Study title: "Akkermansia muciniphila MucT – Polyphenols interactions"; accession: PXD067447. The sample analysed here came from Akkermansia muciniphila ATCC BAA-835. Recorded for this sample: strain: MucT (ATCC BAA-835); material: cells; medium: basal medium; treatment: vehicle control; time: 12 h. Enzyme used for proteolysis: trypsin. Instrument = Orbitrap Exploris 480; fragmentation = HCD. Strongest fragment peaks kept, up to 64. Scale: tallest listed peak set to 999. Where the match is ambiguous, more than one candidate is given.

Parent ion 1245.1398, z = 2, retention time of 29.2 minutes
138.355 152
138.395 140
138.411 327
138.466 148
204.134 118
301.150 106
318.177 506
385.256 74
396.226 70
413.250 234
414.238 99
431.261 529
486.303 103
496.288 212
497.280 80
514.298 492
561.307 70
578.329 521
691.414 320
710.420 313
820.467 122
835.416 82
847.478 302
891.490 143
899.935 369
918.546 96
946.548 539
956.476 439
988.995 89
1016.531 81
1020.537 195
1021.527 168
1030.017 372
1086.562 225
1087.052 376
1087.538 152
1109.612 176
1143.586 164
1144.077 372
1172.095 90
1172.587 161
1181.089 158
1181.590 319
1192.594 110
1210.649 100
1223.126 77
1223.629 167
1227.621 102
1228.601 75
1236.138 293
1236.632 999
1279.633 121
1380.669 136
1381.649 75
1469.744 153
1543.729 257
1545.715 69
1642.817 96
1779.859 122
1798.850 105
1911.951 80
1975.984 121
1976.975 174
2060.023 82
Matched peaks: {"y2": 204.134, "y3": 318.177, "y4": 431.261, "y5": 578.329, "y6": 691.414, "y7": 820.467, "y8": 891.490, "y9": 1020.537, "y11": 1192.594, "y12": 1279.633, "y13": 1380.669, "y14": 1543.729, "y15": 1642.817, "y16": 1779.859, "y18": 1975.984, "y22^2+": 1181.089, "b4": 413.250, "b5": 514.298, "b7": 710.420, "b8": 847.478, "b9": 946.548, "b10": 1109.612, "b11": 1210.649, "b14": 1469.744, "b16^2+": 835.416, "b17": 1798.850, "b17^2+": 899.935, "b18": 1911.951, "b18^2+": 956.476, "b19^2+": 1030.017, "b20^2+": 1086.562, "b21^2+": 1143.586, "b22^2+": 1172.095, "y3-NH3": 301.150, "y4-NH3": 414.238, "y5-NH3": 561.307, "y19-NH3": 2060.023, "y21-NH3^2+": 1144.077, "y22-NH3^2+": 1172.587, "b4-NH3": 396.226, "b5-H2O": 496.288, "a4": 385.256, "a5": 486.303, "precursor-H2O^2+": 1236.138, "precursor-NH3^2+": 1236.632, "y22^2+ isotope": 1181.590, "y18 isotope": 1976.975}
First choice: KGQVTPVHVYTSGDEAELFLNGK
Assignment confidence: 99%
Formula: C111H173N29O36
Monoisotopic mass: 2488.2598 Da
Matched intensity: 82%
Bonds covered: 18 of 22
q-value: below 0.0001
Neutral mass: 2488.265 Da
Stretches of unproven order: G2-V4, P6-V7, G13-D14